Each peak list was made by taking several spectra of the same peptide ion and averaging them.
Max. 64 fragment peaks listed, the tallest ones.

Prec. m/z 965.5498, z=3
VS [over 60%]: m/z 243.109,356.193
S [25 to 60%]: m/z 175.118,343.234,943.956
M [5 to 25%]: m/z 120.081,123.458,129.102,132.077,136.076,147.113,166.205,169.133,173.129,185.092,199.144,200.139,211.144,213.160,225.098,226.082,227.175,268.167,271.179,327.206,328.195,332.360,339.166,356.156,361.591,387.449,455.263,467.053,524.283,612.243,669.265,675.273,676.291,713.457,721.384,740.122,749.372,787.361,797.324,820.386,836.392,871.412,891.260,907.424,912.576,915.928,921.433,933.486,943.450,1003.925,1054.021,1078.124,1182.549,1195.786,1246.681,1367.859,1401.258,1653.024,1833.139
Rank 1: NQLVVSVPSGNFGDLTAGLLAKSLGLPVK (high, 90%)
Mods: none | Chemical formula: C131H220N34O39 | Monoisotopic mass: 2893.6277 Da | Bond coverage: 9 of 28 | Organism: Escherichia coli
Assignments: 120.081 immonium F, 129.102 y1-H2O, 147.113 y1, 185.092 internal PS, 199.144 internal VV, 200.139 internal AK, 211.144 internal LP, 213.160 internal LV, 225.098 b2-H2O, 226.082 b2-NH3, 227.175 internal LL, 243.109 b2, 268.167 internal GLP, 328.195 a3, 339.166 b3-NH3, 343.234 y3, 356.156 internal PSGN, 356.193 b3, 455.263 b4, 713.457 y7, 1078.124 y22²⁺, 1195.786 y12, 1367.859 y14

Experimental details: Material from Escherichia coli was analysed. Which fragmentation method? HCD.